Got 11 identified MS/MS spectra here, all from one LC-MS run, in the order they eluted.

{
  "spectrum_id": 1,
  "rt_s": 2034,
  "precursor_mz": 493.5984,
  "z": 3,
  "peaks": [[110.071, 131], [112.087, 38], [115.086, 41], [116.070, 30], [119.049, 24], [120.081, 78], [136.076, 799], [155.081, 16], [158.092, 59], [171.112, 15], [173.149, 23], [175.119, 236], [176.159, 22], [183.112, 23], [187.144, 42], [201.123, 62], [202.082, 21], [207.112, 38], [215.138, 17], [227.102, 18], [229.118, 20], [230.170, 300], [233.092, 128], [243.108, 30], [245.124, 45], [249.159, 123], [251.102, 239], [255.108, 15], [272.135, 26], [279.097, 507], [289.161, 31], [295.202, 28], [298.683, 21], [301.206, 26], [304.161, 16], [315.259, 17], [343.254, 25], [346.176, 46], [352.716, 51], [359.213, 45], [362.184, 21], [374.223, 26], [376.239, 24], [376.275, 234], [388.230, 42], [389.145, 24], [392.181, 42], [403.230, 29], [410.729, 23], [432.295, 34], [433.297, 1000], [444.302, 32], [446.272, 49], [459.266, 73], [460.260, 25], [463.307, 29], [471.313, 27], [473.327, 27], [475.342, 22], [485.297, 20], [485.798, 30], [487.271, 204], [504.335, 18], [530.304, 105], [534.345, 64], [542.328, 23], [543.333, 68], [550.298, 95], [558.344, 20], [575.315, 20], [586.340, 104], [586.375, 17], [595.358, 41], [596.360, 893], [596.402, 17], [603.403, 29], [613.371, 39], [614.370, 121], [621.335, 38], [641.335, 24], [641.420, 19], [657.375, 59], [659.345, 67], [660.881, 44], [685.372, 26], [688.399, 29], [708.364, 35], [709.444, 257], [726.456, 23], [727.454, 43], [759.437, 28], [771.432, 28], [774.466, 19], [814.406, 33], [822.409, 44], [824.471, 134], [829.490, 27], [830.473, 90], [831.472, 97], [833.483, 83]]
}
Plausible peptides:
1. [TMT6plex]-EQVANSAFVER (fairly high)
Calculated mass: 1477.7728 Da | Precursor error: +0.4 ppm | Matched intensity: 17%
Peak identities: {"immonium R-NH3": 112.087, "immonium F": 120.081, "y(1)-NH3": 158.092, "y(1)": 175.119, "intact tag": 230.170, "y(2)": 304.161, "y(6)-NH3++": 346.176, "b(1)": 359.213, "y(3)": 403.230, "b(2)": 487.271, "y(4)": 550.298, "a(3)": 558.344, "b(3)": 586.340, "y(5)": 621.335, "b(4)": 657.375, "y(6)": 708.364, "y(7)": 822.409}

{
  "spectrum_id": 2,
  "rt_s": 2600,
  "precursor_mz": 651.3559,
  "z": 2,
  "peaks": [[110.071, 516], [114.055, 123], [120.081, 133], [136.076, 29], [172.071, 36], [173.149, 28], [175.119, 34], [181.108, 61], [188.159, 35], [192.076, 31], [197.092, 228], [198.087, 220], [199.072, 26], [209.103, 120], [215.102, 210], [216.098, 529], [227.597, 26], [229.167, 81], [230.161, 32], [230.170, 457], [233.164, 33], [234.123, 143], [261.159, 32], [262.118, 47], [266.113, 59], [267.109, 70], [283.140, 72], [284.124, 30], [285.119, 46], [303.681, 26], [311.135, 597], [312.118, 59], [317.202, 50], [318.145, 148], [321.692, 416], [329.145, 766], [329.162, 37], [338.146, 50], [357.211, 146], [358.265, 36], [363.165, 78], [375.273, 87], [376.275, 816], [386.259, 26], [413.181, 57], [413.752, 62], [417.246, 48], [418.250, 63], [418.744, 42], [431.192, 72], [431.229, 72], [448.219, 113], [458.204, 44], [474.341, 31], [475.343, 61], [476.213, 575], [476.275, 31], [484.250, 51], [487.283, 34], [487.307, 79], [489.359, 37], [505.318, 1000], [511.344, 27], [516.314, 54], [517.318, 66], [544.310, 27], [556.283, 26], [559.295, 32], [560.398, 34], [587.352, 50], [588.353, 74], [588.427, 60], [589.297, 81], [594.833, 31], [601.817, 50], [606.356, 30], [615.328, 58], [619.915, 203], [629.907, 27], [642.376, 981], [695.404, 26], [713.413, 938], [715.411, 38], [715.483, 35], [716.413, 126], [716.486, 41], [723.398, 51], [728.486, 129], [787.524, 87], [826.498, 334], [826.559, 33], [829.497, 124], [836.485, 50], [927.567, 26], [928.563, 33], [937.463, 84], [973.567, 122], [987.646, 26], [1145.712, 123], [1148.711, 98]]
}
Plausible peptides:
1. [Acetyl]-ATNFLAHEK[TMT6plex] (high)
Calculated mass: 1300.6978 Da | Precursor error: -0.5 ppm | Matched intensity: 72%
Peak identities: {"immonium H": 110.071, "b(1)": 114.055, "immonium F": 120.081, "internal AH-CO": 181.108, "b(2)-H2O": 197.092, "internal TN-H2O": 198.087, "internal AH": 209.103, "b(2)": 215.102, "internal TN": 216.098, "intact tag": 230.170, "internal FL-CO": 233.164, "internal NF-CO": 234.123, "internal FL": 261.159, "internal NF": 262.118, "internal HE": 267.109, "b(3)-H2O": 311.135, "b(3)-NH3": 312.118, "b(3)": 329.145, "internal AHE": 338.146, "y(4)++": 357.211, "y(1)-H2O": 358.265, "internal TNF": 363.165, "y(1)": 376.275, "y(5)++": 413.752, "a(4)": 448.219, "b(4)-H2O": 458.204, "b(4)": 476.213, "y(6)++": 487.283, "y(2)-H2O": 487.307, "y(2)": 505.318, "y(7)++": 544.310, "b(5)": 589.297, "y(8)++": 594.833, "y(3)": 642.376, "y(4)-H2O": 695.404, "y(4)": 713.413, "y(5)": 826.498, "y(6)": 973.567}

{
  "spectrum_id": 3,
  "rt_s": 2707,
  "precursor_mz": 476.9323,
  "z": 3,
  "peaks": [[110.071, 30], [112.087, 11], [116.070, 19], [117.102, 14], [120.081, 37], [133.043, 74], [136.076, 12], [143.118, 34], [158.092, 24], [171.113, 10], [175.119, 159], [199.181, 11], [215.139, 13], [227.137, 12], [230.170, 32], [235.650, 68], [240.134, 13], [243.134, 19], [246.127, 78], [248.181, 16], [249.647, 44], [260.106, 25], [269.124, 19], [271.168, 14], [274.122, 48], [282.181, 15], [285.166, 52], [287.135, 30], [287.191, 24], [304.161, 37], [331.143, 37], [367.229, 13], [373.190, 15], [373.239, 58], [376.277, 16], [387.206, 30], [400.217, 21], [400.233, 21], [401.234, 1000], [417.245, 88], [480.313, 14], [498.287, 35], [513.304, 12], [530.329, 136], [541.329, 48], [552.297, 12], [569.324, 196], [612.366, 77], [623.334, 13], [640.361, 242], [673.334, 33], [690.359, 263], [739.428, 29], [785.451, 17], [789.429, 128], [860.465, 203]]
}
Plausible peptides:
1. [TMT6plex]-GNPAAVC[Carbamidomethyl]LLER (high)
Calculated mass: 1427.7758 Da | Precursor error: -0.5 ppm | Matched intensity: 88%
Peak identities: {"immonium R-NH3": 112.087, "immonium C(cam)": 133.043, "internal AV-CO": 143.118, "y(1)-NH3": 158.092, "internal AV": 171.113, "y(1)": 175.119, "internal LE-CO": 215.139, "intact tag": 230.170, "internal PAA": 240.134, "internal LE": 243.134, "internal C[Carbamidomethyl]L-CO": 246.127, "internal VC[Carbamidomethyl]": 260.106, "internal C[Carbamidomethyl]L": 274.122, "y(2)-NH3": 287.135, "b(1)": 287.191, "y(2)": 304.161, "internal AVC[Carbamidomethyl]": 331.143, "internal VC[Carbamidomethyl]L": 373.190, "a(2)": 373.239, "internal C[Carbamidomethyl]LL": 387.206, "y(3)-NH3": 400.217, "b(2)": 401.234, "y(3)": 417.245, "b(3)": 498.287, "y(4)-NH3": 513.304, "y(4)": 530.329, "a(4)": 541.329, "b(4)-NH3": 552.297, "b(4)": 569.324, "a(5)": 612.366, "b(5)-NH3": 623.334, "b(5)": 640.361, "y(5)-NH3": 673.334, "y(5)": 690.359, "b(6)": 739.428, "y(6)": 789.429, "y(7)": 860.465}

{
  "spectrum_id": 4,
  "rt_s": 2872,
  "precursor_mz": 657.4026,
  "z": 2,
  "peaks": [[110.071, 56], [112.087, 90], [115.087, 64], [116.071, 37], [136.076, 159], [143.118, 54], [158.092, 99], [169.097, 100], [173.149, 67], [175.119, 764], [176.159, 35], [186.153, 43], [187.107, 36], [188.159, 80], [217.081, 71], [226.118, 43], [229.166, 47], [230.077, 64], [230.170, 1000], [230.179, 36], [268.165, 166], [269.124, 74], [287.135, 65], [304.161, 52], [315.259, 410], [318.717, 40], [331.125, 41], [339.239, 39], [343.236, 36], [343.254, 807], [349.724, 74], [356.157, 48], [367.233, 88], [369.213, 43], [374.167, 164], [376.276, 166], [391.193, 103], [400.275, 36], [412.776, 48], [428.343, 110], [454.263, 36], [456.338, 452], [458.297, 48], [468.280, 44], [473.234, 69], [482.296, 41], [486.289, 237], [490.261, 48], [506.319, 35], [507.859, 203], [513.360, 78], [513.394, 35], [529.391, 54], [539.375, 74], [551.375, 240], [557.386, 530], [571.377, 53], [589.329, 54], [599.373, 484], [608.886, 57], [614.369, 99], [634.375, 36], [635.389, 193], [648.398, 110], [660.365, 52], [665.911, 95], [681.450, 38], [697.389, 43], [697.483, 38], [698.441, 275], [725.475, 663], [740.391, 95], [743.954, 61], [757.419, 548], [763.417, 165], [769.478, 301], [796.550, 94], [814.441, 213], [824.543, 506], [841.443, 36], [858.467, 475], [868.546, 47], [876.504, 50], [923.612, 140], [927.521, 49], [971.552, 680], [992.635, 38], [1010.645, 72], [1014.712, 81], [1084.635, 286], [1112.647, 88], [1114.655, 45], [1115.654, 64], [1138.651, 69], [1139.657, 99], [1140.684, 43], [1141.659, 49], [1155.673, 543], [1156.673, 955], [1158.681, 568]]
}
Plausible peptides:
1. [TMT6plex]-LITPAVVSER (high)
Calculated mass: 1312.7917 Da | Precursor error: -0.8 ppm | Matched intensity: 55%
Peak identities: {"immonium R-NH3": 112.087, "y(1)-NH3": 158.092, "internal PA": 169.097, "y(1)": 175.119, "internal VS": 187.107, "internal SE": 217.081, "intact tag": 230.170, "internal PAV": 268.165, "y(2)-NH3": 287.135, "y(2)": 304.161, "a(1)": 315.259, "b(1)": 343.254, "internal PAVV": 367.233, "internal TPAV": 369.213, "y(3)-NH3": 374.167, "y(3)": 391.193, "a(2)": 428.343, "internal PAVVS": 454.263, "b(2)": 456.338, "y(4)-NH3": 473.234, "y(4)": 490.261, "a(3)": 529.391, "b(3)-H2O": 539.375, "b(3)": 557.386, "y(5)": 589.329, "p-H2O++": 648.398, "y(6)": 660.365, "a(5)": 697.483, "b(5)": 725.475, "y(7)-NH3": 740.391, "y(7)": 757.419, "a(6)": 796.550, "b(6)": 824.543, "y(8)-NH3": 841.443, "y(8)": 858.467, "b(7)": 923.612, "y(9)": 971.552, "b(8)-H2O": 992.635, "b(8)": 1010.645}

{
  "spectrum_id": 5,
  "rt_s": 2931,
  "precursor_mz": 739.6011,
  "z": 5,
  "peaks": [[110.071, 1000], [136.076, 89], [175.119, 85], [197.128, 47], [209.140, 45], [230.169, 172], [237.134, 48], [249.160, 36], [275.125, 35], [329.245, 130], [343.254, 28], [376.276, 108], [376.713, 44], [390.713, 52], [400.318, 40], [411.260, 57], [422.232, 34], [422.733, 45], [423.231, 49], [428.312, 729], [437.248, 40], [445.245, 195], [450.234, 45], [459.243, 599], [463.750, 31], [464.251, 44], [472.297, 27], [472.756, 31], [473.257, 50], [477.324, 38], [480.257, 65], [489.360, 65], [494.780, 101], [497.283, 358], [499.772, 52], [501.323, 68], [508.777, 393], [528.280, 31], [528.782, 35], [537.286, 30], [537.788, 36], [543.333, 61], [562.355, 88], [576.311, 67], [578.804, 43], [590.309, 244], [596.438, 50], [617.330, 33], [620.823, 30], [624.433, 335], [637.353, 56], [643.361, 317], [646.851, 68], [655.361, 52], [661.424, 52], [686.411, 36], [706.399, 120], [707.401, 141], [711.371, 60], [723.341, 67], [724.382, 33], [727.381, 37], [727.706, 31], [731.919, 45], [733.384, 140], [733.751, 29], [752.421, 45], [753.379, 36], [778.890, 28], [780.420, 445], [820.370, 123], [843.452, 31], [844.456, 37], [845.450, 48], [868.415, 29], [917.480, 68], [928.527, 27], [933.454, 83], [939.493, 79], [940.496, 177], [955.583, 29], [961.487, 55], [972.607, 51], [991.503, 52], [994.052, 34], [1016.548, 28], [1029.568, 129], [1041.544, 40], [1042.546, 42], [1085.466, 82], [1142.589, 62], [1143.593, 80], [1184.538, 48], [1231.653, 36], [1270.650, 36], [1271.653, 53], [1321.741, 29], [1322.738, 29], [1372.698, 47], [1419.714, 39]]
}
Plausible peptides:
1. [TMT6plex]-ALNDHHVYLEGTLLK[TMT6plex]PNM[Oxidation]VTAGHAC[Carbamidomethyl]TK[TMT6plex] (fairly high)
Calculated mass: 3692.9739 Da | Precursor error: -1.3 ppm | Matched intensity: 42%
Peak identities: {"immonium H": 110.071, "immonium Y": 136.076, "intact tag": 230.169, "y(1)": 376.276, "b(5)++": 390.713, "y(5)++": 423.231, "b(6)-H2O++": 450.234, "b(6)++": 459.243, "y(2)": 477.324, "b(7)-H2O++": 499.772, "b(7)++": 508.777, "y(8)-H2O++": 528.782, "y(9)-NH3++": 578.804, "b(8)++": 590.309, "y(3)": 637.353, "b(4)": 643.361, "b(9)++": 646.851, "b(10)++": 711.371, "a(5)": 752.421, "b(5)": 780.420, "y(5)": 845.450, "b(6)": 917.480, "b(7)": 1016.548}
Probable second peptide in the scan: [TMT6plex]-LEAYHTQTTPLVEYYR/3 at m/z 738.39, with y(1) 175.119, b(2) 472.297, b(3) 543.333, b(4) 706.399, b(5) 843.452, y(7) 939.493

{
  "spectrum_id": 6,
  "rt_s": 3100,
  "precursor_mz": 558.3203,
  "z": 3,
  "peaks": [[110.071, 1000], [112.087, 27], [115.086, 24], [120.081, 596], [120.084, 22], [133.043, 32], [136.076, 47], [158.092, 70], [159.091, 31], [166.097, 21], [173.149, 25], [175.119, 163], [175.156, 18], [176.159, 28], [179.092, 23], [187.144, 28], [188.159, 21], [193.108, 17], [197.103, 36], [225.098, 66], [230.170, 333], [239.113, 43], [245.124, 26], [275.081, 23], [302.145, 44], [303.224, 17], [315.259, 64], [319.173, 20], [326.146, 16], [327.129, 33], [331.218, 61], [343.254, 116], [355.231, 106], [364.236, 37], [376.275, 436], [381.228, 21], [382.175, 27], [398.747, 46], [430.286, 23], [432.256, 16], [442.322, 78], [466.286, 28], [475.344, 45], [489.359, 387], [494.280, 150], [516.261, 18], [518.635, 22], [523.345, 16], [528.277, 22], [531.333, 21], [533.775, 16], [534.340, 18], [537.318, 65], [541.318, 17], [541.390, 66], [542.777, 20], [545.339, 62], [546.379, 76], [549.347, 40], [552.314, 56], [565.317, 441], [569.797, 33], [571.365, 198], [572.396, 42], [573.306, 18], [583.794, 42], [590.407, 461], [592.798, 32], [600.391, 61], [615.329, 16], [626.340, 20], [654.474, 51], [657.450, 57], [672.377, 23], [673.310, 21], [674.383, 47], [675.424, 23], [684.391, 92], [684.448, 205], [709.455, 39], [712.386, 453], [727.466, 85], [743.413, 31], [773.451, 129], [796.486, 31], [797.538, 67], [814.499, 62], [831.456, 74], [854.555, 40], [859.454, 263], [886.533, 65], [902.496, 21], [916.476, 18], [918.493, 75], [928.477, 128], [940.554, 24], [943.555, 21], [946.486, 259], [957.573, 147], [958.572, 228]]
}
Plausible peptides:
1. [TMT6plex]-TYAFFSHTIK[TMT6plex] (high)
Calculated mass: 1671.9390 Da | Precursor error: +0.0 ppm | Matched intensity: 67%
Peak identities: {"immonium H": 110.071, "immonium F": 120.081, "immonium Y": 136.076, "internal SH-CO": 197.103, "internal SH": 225.098, "intact tag": 230.170, "internal HT": 239.113, "a(1)": 303.224, "internal SHT": 326.146, "b(1)": 331.218, "y(4)-H2O++": 355.231, "y(4)++": 364.236, "y(1)": 376.275, "internal YAF": 382.175, "y(5)-H2O++": 398.747, "a(2)": 466.286, "y(2)": 489.359, "b(2)": 494.280, "a(3)": 537.318, "p-H2O+++": 552.314, "b(3)": 565.317, "y(3)-H2O": 572.396, "b(8)-H2O++": 583.794, "y(3)": 590.407, "b(8)++": 592.798, "a(4)": 684.391, "y(4)-H2O": 709.455, "b(4)": 712.386, "y(4)": 727.466, "y(5)-H2O": 796.486, "y(5)": 814.499, "a(5)": 831.456, "b(5)": 859.454, "a(6)": 918.493, "b(6)-H2O": 928.477, "y(6)-H2O": 943.555, "b(6)": 946.486}
Probable second peptide in the scan: [TMT6plex]-LVEIIGSR/2 at m/z 558.35, with y(1) 175.119, y(3) 319.173, y(4) 432.256, b(2) 442.322, y(5) 545.339, b(3) 571.365, y(6) 674.383, b(4) 684.448, y(7) 773.451, b(5) 797.538, b(6) 854.555

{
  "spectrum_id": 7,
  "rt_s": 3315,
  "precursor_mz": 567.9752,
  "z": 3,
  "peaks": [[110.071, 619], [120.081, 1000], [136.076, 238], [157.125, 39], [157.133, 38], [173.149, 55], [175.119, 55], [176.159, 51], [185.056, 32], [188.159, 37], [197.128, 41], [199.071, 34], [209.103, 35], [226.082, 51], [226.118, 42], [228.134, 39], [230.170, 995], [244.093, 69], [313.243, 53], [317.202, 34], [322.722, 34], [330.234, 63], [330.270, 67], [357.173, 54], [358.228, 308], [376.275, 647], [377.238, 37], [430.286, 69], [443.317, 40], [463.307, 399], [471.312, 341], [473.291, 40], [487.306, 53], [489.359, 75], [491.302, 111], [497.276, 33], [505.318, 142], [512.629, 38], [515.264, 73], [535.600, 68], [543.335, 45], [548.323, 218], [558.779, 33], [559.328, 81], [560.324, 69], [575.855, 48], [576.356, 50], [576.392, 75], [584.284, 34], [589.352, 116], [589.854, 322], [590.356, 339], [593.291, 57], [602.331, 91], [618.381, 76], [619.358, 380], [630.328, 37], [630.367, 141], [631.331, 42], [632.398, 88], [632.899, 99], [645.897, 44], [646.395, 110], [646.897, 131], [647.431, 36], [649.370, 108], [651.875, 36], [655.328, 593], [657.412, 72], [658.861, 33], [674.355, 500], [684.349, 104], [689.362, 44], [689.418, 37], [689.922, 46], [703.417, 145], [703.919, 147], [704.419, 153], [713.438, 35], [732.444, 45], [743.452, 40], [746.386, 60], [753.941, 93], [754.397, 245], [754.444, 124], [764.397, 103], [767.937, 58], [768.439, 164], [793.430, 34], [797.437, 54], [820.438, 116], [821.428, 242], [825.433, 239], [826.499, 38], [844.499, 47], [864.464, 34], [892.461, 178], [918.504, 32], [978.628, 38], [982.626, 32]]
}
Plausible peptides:
1. [TMT6plex]-FYDVALDTGDK[TMT6plex] (high)
Calculated mass: 1700.9027 Da | Precursor error: +0.6 ppm | Matched intensity: 36%
Peak identities: {"immonium F": 120.081, "immonium Y": 136.076, "intact tag": 230.170, "y(1)": 376.275, "b(1)": 377.238, "y(2)-H2O": 473.291, "y(2)": 491.302, "y(3)": 548.323, "y(4)": 649.370, "b(3)": 655.328, "y(5)-H2O": 746.386, "b(4)": 754.397, "y(5)": 764.397, "a(5)": 797.437, "b(5)": 825.433}
Probable second peptide in the scan: [TMT6plex]-QLFSDK[TMT6plex]LNEINEK[TMT6plex]/4 at m/z 567.08, with b(2) 471.312, y(2) 505.318, b(3) 618.381, y(3) 619.358, y(4) 732.444, b(5) 820.438

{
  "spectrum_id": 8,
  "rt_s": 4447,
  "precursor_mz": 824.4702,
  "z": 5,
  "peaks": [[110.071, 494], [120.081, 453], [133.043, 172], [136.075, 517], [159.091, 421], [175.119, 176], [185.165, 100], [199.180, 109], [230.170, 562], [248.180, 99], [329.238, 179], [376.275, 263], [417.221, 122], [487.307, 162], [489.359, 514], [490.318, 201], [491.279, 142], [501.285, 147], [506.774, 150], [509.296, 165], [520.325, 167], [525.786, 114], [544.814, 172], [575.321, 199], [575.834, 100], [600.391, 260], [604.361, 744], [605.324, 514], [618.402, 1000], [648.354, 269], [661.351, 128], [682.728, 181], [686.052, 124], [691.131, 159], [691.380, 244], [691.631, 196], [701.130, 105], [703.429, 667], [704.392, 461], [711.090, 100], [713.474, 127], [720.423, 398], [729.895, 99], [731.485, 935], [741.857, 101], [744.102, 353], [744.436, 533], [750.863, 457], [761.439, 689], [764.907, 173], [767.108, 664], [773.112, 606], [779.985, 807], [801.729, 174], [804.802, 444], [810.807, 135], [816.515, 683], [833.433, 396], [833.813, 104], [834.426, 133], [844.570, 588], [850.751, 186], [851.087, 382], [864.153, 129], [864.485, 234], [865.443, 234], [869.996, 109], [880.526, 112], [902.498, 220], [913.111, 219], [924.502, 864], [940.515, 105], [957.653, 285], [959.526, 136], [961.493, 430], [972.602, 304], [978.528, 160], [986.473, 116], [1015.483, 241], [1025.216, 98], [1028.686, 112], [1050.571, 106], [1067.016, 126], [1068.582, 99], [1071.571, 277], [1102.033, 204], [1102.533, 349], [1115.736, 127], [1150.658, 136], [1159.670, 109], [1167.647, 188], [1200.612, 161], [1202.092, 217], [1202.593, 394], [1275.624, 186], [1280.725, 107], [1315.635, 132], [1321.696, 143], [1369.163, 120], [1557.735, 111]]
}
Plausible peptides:
1. [TMT6plex]-IVVHMAHALK[TMT6plex]PGEFGLASIC[Carbamidomethyl]NGGGGASALLIEK[TMT6plex]L (high)
Calculated mass: 4117.3153 Da | Precursor error: -0.2 ppm | Matched intensity: 36%
Peak identities: {"immonium H": 110.071, "immonium F": 120.081, "immonium C(cam)": 133.043, "intact tag": 230.170, "y(2)": 489.359, "b(7)++": 509.296, "b(10)+++": 520.325, "b(8)++": 544.814, "y(3)-H2O": 600.391, "y(3)": 618.402, "b(15)+++": 682.728, "y(4)-H2O": 713.474, "b(16)+++": 720.423, "y(4)": 731.485, "b(17)+++": 744.102, "b(17)+++ isotope": 744.436, "b(18)+++": 773.112, "b(10)++": 779.985, "b(19)+++": 810.807, "y(5)": 844.570, "b(20)+++": 864.153, "b(20)+++ isotope": 864.485, "b(6)": 880.526, "y(6)": 957.653, "y(7)": 1028.686, "b(18)-NH3++": 1150.658, "b(31)+++": 1167.647}
Probable second peptide in the scan: [TMT6plex]-NFNVEQISGYWFSIAEASDEREK[TMT6plex]IEEHGSMR/5 at m/z 824.21, with y(1) 175.119, b(2) 491.279, b(3) 605.324, b(4) 704.392, b(5) 833.433, b(6) 961.493

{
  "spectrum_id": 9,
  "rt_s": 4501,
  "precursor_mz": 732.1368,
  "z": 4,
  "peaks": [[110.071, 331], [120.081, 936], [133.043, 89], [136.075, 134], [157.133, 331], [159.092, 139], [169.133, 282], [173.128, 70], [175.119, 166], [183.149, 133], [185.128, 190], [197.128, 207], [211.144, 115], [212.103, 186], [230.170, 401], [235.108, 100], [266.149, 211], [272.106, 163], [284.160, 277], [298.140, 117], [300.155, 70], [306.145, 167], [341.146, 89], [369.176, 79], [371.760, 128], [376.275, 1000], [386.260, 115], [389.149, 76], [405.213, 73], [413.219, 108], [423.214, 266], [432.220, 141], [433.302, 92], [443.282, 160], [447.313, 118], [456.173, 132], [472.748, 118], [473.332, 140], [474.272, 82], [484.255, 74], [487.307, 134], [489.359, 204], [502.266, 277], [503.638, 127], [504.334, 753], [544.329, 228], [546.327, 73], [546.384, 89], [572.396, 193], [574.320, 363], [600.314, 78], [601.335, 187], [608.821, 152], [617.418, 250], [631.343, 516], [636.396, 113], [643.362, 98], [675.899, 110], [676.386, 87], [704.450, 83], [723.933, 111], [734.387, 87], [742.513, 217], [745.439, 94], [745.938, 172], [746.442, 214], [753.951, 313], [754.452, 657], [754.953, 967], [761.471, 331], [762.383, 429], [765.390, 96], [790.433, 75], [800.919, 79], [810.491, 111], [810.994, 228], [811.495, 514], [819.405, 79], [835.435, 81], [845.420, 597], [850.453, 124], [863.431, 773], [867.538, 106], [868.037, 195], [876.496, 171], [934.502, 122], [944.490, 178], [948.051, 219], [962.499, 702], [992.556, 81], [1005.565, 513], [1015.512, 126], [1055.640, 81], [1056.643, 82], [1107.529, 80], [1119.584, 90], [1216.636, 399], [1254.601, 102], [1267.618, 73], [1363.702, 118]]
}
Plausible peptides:
1. [TMT6plex]-GVGMGMTVPVSFAVFPNEDGSLQK[TMT6plex] (high)
Calculated mass: 2924.5182 Da | Precursor error: -0.0 ppm | Matched intensity: 48%
Peak identities: {"immonium F": 120.081, "intact tag": 230.170, "internal PVS-H2O": 266.149, "internal PVS": 284.160, "internal SFA": 306.145, "internal PNE": 341.146, "y(1)": 376.275, "b(2)": 386.260, "internal VSFA": 405.213, "b(3)": 443.282, "internal PNED": 456.173, "y(2)-NH3": 487.307, "internal PVSFA": 502.266, "y(2)": 504.334, "a(4)": 546.327, "b(4)": 574.320, "y(9)-NH3++": 600.314, "internal PVSFAV": 601.335, "y(9)++": 608.821, "y(3)": 617.418, "b(5)": 631.343, "y(4)": 704.450, "a(6)": 734.387, "y(5)": 761.471, "b(6)": 762.383, "a(7)": 835.435, "b(7)-H2O": 845.420, "b(7)": 863.431, "y(6)": 876.496, "a(8)": 934.502, "b(8)-H2O": 944.490, "b(8)": 962.499, "y(8)": 1119.584, "y(9)": 1216.636, "y(10)": 1363.702}

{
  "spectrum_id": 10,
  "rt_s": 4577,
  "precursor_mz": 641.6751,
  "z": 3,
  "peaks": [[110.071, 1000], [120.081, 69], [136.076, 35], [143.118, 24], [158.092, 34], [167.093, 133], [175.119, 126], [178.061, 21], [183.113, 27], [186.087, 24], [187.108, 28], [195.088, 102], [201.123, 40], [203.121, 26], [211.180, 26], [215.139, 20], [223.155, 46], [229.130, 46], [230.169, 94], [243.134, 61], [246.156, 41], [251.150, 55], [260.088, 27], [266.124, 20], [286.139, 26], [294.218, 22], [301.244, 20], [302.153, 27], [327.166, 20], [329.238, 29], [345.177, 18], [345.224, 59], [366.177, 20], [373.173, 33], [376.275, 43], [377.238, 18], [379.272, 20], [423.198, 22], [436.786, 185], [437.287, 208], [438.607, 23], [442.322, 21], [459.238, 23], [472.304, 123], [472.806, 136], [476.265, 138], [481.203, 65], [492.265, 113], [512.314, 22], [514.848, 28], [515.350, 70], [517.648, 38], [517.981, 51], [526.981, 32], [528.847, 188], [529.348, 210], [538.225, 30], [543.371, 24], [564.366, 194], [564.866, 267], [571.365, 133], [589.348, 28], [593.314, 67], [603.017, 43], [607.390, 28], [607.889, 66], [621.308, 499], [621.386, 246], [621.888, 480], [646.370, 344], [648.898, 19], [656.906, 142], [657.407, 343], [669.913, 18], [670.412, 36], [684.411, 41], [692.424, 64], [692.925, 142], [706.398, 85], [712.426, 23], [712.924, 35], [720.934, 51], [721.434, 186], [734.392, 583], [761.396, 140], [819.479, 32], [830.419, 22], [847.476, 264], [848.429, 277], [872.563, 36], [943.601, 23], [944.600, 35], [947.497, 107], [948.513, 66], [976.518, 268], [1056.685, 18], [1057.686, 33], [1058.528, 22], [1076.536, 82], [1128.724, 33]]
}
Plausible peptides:
1. [TMT6plex]-FDEILEVSDGIMVAR (high)
Calculated mass: 1922.0022 Da | Precursor error: +0.7 ppm | Matched intensity: 37%
Peak identities: {"immonium F": 120.081, "y(1)-NH3": 158.092, "y(1)": 175.119, "y(2)-NH3": 229.130, "intact tag": 230.169, "y(2)": 246.156, "internal SDG": 260.088, "internal DGI": 286.139, "internal GIM": 302.153, "y(3)": 345.224, "internal SDGI": 373.173, "b(1)": 377.238, "y(4)-NH3": 459.238, "y(4)": 476.265, "b(2)": 492.265, "y(5)": 589.348, "a(3)": 593.314, "b(3)": 621.308, "y(6)": 646.370, "a(4)": 706.398, "b(4)": 734.392, "y(7)": 761.396, "a(5)": 819.479, "y(8)-H2O": 830.419, "b(5)": 847.476, "y(8)": 848.429, "y(9)": 947.497, "b(6)": 976.518, "y(10)-H2O": 1058.528, "y(10)": 1076.536}

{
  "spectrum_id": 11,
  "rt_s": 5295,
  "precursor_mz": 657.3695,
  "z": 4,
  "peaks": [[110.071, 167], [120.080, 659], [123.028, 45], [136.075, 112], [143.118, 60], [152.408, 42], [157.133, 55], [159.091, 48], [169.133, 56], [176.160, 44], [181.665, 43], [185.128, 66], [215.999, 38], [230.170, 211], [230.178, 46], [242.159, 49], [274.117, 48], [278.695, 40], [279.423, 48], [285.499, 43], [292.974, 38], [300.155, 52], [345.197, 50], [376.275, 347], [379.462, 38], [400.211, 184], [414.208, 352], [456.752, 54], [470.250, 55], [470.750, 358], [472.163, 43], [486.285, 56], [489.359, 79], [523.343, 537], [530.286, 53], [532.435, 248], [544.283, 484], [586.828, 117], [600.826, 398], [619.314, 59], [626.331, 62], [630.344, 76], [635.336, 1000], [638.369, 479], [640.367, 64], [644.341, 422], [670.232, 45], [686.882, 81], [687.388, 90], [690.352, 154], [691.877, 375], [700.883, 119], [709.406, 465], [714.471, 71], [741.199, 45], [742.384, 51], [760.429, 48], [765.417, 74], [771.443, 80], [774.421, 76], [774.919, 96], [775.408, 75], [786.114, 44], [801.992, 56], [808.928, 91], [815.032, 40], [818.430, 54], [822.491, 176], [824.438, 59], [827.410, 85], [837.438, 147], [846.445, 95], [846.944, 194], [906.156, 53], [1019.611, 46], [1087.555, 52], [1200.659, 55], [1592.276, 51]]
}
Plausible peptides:
1. [TMT6plex]-DHHAHLFLSIFSGILADFK[TMT6plex] (high)
Calculated mass: 2625.4473 Da | Precursor error: +0.6 ppm | Matched intensity: 71%
Peak identities: {"immonium H": 110.071, "immonium F": 120.080, "internal LA-CO": 157.133, "internal LA": 185.128, "intact tag": 230.170, "internal LAD": 300.155, "b(1)": 345.197, "y(1)": 376.275, "b(5)++": 414.208, "b(6)++": 470.750, "y(2)": 523.343, "b(7)++": 544.283, "b(8)++": 600.826, "b(3)": 619.314, "b(9)-H2O++": 635.336, "y(3)": 638.369, "b(9)++": 644.341, "b(4)": 690.352, "b(10)-H2O++": 691.877, "b(10)++": 700.883, "y(4)": 709.406, "b(11)-H2O++": 765.417, "b(11)++": 774.421, "b(11)++ isotope": 774.919, "b(12)-H2O++": 808.928, "y(5)": 822.491, "b(5)": 827.410, "b(13)-H2O++": 837.438, "b(13)++": 846.445, "b(7)": 1087.555}

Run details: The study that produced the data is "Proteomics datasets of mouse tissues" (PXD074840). Derived from Mus musculus. Tissue-resolved proteome and N-glycoproteome atlas of adult male and female C57BL/6N mice across many tissues. Each tissue was analysed as a TMT 11-plex set of five males and five females plus a pooled reference. Protease: trypsin. Measured on Orbitrap Exploris 240 (HCD).